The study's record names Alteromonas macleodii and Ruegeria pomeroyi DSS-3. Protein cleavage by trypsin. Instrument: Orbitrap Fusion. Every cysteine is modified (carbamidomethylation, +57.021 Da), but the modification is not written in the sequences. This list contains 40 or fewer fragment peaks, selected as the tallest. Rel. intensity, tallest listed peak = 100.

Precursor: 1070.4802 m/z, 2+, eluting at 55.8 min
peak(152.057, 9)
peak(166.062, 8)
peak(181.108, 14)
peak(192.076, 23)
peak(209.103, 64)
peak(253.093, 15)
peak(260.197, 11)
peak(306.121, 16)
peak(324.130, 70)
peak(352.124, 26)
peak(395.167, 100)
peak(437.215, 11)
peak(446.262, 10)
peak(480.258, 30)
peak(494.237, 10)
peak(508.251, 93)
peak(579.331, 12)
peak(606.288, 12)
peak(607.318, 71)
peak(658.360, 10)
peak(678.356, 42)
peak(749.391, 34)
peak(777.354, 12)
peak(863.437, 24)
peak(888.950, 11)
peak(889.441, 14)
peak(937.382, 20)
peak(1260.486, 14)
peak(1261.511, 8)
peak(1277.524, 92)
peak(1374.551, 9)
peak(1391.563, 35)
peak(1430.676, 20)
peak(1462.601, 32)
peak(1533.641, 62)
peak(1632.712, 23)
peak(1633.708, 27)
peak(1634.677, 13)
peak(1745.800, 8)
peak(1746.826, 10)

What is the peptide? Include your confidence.
AHDALVAANPNECGNCGELK
Assignment confidence: very high

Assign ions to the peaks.
y(2)	260.197
y(4)	446.262
y(5)	606.288
y(7)	777.354
y(8)	937.382
y(11)	1277.524
y(12)	1391.563
y(13)	1462.601
y(14)	1533.641
y(15)	1632.712
y(16)	1745.800
b(2)	209.103
b(3)	324.130
b(4)	395.167
b(5)	508.251
b(6)	607.318
b(7)	678.356
b(8)	749.391
b(9)	863.437
y(11)-NH3	1260.486
y(12)-NH3	1374.551
b(3)-H2O	306.121
a(2)	181.108
a(5)	480.258
int(HD)	253.093
int(HDAL)	437.215
y(15) iso1	1633.708